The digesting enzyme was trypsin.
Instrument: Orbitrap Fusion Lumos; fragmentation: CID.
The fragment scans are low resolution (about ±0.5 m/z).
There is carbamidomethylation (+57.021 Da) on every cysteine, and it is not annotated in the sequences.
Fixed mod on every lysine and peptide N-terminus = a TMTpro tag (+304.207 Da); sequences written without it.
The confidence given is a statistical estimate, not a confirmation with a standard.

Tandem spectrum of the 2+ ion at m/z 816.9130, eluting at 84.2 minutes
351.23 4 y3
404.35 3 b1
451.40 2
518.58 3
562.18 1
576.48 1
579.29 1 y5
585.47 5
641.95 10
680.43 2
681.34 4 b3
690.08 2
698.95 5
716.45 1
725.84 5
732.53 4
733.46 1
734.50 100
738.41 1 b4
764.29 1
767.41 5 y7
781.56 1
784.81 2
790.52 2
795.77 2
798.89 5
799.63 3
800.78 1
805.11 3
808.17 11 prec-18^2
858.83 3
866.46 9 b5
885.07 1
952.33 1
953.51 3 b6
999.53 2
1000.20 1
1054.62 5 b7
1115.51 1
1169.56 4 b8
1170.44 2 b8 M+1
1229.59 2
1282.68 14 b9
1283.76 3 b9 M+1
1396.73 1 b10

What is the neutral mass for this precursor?
Result 1631.811 Da; calc: (m/z − 1.00728) × 2.

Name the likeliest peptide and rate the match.
VNYGQSTDINAF
Match confidence: 99%

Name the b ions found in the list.
b1, b3, b4, b5, b6, b7, b8, b9 and b10.